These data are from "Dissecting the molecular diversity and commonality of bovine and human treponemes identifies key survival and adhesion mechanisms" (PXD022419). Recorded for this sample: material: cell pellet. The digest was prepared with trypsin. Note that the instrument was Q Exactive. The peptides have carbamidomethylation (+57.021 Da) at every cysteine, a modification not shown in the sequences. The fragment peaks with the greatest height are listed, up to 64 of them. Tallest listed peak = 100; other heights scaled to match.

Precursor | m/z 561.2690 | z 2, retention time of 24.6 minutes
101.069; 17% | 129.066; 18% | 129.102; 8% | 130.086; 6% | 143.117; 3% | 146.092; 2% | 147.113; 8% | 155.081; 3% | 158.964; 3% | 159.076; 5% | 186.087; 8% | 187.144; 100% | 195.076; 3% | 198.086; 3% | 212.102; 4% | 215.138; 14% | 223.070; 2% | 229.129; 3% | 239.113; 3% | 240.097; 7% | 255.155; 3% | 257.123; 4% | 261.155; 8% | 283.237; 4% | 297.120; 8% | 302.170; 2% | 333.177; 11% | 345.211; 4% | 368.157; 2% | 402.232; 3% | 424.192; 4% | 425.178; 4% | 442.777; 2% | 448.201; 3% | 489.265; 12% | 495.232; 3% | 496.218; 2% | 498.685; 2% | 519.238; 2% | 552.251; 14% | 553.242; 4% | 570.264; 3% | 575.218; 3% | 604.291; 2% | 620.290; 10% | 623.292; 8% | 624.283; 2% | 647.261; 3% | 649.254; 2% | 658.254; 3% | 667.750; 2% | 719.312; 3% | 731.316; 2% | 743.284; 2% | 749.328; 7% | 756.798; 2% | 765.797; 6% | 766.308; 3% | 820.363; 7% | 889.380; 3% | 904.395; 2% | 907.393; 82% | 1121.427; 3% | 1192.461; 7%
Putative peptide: TISAETADGEK
Probability: 99%
Modifications: none
Calculated mass: 1120.5248 Da
Precursor error: -1.2 ppm
Explained intensity: 56%
Backbone bonds with an ion: 8 of 10
Protein match: DNA-binding protein (HMPREF9195_00289, A0AA87TFJ2)
Explained peaks: 129.102 -> y1-H2O; 130.086 -> y1-NH3; 147.113 -> y1; 159.076 -> int SA; 187.144 -> a2; 215.138 -> b2; 302.170 -> b3; 333.177 -> y3; 448.201 -> y4; 519.238 -> y5; 620.290 -> y6; 731.316 -> y7-H2O; 749.328 -> y7; 820.363 -> y8; 889.380 -> y9-H2O; 907.393 -> y9